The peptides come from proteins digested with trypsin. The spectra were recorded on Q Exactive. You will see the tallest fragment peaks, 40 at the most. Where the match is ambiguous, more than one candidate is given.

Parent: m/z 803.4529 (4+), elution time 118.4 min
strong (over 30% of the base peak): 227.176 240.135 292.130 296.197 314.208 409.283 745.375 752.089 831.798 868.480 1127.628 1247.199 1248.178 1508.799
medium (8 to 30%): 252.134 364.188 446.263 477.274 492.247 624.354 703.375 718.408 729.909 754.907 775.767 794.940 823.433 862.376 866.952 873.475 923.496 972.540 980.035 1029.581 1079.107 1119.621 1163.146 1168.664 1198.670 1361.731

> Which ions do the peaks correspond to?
{"227.176": "b2", "240.135": "internal-PAA", "292.130": "internal-YQ", "296.197": "b3-H2O", "314.208": "b3", "364.188": "y7-H2O++", "409.283": "b4-H2O", "446.263": "y4", "477.274": "internal-ISLY", "492.247": "internal-SLYQ", "718.408": "b6", "745.375": "y7", "752.089": "y21+++", "754.907": "y14++", "775.767": "y22+++", "823.433": "y15++", "831.798": "y24+++", "866.952": "y16++", "873.475": "y8", "923.496": "y17++", "972.540": "y9", "980.035": "y18++", "1029.581": "y19++", "1079.107": "y20++", "1127.628": "y21++", "1163.146": "y22++", "1168.664": "y11", "1198.670": "y23++", "1247.199": "y24++", "1508.799": "y14"}

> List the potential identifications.
IISLYQPAAPVVLISHPENPVVKPSDLEGK
Chance of being right: 0.99

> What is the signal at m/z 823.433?
The peak at m/z 823.433 belongs to y15++, i.e. the last 15 residues (HPENPVVKPSDLEGK), charge 2+.

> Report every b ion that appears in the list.
b2, b3 and b6.

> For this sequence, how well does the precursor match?
With a calculated m/z of 803.4498, the error comes to +3.9 ppm.

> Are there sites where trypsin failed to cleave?
Missed cleavages: none.